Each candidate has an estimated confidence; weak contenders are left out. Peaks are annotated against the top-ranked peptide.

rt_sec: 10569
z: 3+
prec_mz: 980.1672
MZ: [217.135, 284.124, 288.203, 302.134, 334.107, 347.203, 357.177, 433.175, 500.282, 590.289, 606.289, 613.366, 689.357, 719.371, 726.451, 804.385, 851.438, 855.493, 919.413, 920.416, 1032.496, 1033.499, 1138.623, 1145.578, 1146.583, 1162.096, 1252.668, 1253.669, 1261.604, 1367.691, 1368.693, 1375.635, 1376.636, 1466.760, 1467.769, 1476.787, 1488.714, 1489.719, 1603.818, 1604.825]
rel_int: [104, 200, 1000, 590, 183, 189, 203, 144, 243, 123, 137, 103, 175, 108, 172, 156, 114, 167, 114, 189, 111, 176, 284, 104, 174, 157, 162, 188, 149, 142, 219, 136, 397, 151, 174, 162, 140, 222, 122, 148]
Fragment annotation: b3-H2O at 284.124, y2 at 288.203, b3 at 302.134, int. SDM at 334.107, b4 at 433.175, y4 at 500.282, int. PEHLE at 606.289, y5 at 613.366, int. PEHLEL at 719.371, y6 at 726.451, y7 at 855.493, b18-H2O 2+ at 1033.499, y9 at 1138.623, y10 at 1252.668, y10 isotope at 1253.669, y11 at 1367.691, y11 isotope at 1368.693, y12 at 1466.760, y12 isotope at 1467.769, y13 at 1603.818, y13 isotope at 1604.825
Match: VSDMIAPEHLELHVDNPWEILPDLR
Certainty: confident
Theoretical neutral mass: 2937.4695 Da
Precursor mass error: +3.5 ppm
Backbone bonds with an ion: 12 of 24
Protein: Histidinol dehydrogenase (hisD, Q8KEY6)
Observed mass: 2937.480 Da
Residues the ladder does not order: V1-D3, I5-L12, P17-W18, P22-D23, L24-R25

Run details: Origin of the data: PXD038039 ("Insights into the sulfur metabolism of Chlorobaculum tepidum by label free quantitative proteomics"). Species sampled: Chlorobaculum tepidum TLS. Recorded for this sample: material: whole cell lysate; time: 20 hours post incubation. Peptides were produced with trypsin as the protease. Peptides were fragmented with HCD.